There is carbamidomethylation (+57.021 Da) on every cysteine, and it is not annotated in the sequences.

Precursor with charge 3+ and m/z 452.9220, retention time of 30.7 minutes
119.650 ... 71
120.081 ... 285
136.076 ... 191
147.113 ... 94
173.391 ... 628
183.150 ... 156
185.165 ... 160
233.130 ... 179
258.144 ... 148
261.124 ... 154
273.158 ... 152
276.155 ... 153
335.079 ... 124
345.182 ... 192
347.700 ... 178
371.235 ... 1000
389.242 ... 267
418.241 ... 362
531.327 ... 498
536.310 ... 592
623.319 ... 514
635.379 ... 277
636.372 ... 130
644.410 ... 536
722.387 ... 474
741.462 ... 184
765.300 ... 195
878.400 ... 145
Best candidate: LSHDLGVVFIEK (0.99)
Monoisotopic mass: 1355.7449 Da
Error: -0.5 ppm
Share of listed intensity explained: 35%
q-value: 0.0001
Protein match: Sensor protein KdpD (kdpD2, A0A0D8FTI1)
Species: Ferrimicrobium acidiphilum
Fragment matches:
119.650 ... 71 = ?
120.081 ... 285 = F immonium
136.076 ... 191 = ?
147.113 ... 94 = y1
173.391 ... 628 = ?
183.150 ... 156 = ?
185.165 ... 160 = ?
233.130 ... 179 = ?
258.144 ... 148 = y2-H2O
261.124 ... 154 = ?
273.158 ... 152 = ?
276.155 ... 153 = y2
335.079 ... 124 = ?
345.182 ... 192 = ?
347.700 ... 178 = ?
371.235 ... 1000 = ?
389.242 ... 267 = y3
418.241 ... 362 = ?
531.327 ... 498 = ?
536.310 ... 592 = y4
623.319 ... 514 = b6
635.379 ... 277 = y5
636.372 ... 130 = ?
644.410 ... 536 = ?
722.387 ... 474 = b7
741.462 ... 184 = ?
765.300 ... 195 = ?
878.400 ... 145 = ?

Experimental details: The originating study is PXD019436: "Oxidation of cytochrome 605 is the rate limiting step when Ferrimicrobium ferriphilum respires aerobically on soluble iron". The sample originates from Ferrimicrobium acidiphilum DSM 19497. Sample conditions: run type: fraction series; strain: DSM 19497; material: cells; fraction: basic reverse phase fraction 10. Proteins were cut into peptides with trypsin. How were the spectra acquired? On Orbitrap Fusion, using HCD.